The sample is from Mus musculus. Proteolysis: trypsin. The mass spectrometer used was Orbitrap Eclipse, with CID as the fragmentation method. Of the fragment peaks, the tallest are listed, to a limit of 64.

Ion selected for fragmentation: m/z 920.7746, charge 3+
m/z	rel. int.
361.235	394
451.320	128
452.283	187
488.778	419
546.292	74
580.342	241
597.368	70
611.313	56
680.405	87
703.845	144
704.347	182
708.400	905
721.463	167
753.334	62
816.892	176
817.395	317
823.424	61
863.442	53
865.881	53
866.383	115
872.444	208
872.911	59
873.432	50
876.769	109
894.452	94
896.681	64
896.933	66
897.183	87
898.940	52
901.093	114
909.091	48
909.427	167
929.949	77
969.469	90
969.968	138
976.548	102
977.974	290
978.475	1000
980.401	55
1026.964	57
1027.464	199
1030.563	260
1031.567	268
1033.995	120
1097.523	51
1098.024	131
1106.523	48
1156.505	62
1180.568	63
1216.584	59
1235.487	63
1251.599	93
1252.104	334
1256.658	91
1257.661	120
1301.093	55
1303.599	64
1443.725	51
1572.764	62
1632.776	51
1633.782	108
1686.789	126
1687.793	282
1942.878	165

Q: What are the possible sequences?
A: (+304.21)-FQQPPQPEGEEDAS(+79.97)DGGRK(+304.21) (confident, 99%)

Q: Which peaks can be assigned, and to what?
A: 361.235 (y4^2+), 451.320 (y1), 452.283 (b1), 488.778 (y7-H3PO4^2+), 546.292 (y8-H3PO4^2+), 580.342 (b2), 680.405 (a3), 703.845 (y11-H3PO4^2+), 704.347 (y11-H3PO4^2+ isotope), 708.400 (b3), 721.463 (y4), 816.892 (y13-H3PO4^2+), 817.395 (y13-H3PO4^2+ isotope), 865.881 (y13^2+), 976.548 (y7-H3PO4), 977.974 (y16-H3PO4^2+), 1026.964 (y16^2+), 1030.563 (b6), 1031.567 (b6 isotope), 1106.523 (b18-H3PO4^2+), 1256.658 (b8), 1257.661 (b8 isotope), 1632.776 (y13-H3PO4), 1686.789 (b12)

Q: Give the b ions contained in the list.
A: b1, b2, b3, b6, b8 and b12.